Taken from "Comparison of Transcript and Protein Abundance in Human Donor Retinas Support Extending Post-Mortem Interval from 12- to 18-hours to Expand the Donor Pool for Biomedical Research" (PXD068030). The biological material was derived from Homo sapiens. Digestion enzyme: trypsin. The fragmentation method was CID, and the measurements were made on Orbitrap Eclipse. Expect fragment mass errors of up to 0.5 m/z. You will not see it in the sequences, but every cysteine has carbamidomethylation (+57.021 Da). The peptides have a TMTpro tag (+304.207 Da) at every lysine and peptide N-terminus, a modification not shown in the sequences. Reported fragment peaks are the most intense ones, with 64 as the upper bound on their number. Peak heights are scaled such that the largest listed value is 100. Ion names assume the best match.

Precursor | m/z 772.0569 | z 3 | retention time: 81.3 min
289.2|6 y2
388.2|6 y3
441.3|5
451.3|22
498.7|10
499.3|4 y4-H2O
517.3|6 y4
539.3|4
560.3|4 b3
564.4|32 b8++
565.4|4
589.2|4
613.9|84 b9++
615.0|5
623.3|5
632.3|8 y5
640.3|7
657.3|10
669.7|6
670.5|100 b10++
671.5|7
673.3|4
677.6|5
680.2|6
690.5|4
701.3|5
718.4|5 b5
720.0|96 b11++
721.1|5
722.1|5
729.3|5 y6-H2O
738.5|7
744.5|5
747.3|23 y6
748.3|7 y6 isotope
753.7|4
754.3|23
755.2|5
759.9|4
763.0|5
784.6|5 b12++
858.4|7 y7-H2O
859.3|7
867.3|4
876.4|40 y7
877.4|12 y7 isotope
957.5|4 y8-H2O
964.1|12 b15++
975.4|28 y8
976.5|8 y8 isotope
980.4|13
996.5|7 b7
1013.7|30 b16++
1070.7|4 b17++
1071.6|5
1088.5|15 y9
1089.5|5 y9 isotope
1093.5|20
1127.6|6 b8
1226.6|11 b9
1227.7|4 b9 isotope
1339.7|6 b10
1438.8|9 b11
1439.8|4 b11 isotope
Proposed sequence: AALSAYDMVLVEDDEVNR - firm, 99%
Modified residues: only the fixed ones; Precursor mass error: +0.2 ppm; Intensity explained: 73%; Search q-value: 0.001; Observed mass: 2313.149 Da; Specificity: one end was not made by the enzyme